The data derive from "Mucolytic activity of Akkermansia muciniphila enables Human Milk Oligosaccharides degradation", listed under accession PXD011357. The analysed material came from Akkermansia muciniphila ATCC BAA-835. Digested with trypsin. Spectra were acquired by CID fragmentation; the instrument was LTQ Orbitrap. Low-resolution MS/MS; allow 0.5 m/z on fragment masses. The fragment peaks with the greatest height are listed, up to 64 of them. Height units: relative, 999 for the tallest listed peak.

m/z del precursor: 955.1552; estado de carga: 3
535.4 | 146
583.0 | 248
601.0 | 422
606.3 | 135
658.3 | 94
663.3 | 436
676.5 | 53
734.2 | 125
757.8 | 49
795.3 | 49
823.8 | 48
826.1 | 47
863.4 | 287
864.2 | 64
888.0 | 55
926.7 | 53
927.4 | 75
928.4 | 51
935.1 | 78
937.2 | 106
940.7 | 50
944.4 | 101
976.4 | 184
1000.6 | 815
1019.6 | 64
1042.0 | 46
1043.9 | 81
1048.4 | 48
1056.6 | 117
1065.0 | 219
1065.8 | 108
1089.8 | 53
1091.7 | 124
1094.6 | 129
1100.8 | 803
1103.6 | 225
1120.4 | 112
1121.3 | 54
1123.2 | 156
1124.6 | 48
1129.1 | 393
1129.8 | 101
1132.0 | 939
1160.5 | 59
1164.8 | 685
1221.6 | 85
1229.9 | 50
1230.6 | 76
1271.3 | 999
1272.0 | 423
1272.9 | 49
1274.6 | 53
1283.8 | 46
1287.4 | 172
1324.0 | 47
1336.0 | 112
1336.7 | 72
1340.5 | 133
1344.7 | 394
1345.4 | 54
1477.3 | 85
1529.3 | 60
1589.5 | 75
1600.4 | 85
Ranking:
#1 IIC(cam)TIGPATDTSDMLGQLIEAGANVFR (0.99)
PTMs: carbamidomethylation on C3
Formula: C123H203N33O41S2
Calculated mass: 2862.4256 Da
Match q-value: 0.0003
Source protein: Pyruvate kinase (Amuc_0431, B2UNF7)
Taxon: Akkermansia muciniphila
Residues whose order the peaks leave open: I1-I5, P7-A8, D10-S12, D13-L15, N24-V25, F26-R27
Labelled peaks: b25(2+) at 1271.3, y22(2+) at 1132.0, b19(2+) at 1000.6, b21(2+) at 1100.8, b23(2+) at 1164.8, y6 at 663.3, b5 at 601.0, y8 at 863.4, y21(2+) at 1103.6, y9 at 976.4, y22-18(2+) at 1123.2, y4 at 535.4, y5 at 606.3, y21-18(2+) at 1094.6, y7 at 734.2, b20-18(2+) at 1056.6, b26-18(2+) at 1336.0, b20(2+) at 1065.8, b18(2+) at 944.4, b22(2+) at 1129.8, b6 at 658.3, b12 at 1230.6, b9 at 927.4, b15 at 1589.5, y19(2+) at 1019.6, y8 M+1 at 864.2, b17(2+) at 888.0, y12 at 1274.6, b9 M+1 at 928.4, b15(2+) at 795.3, b16(2+) at 823.8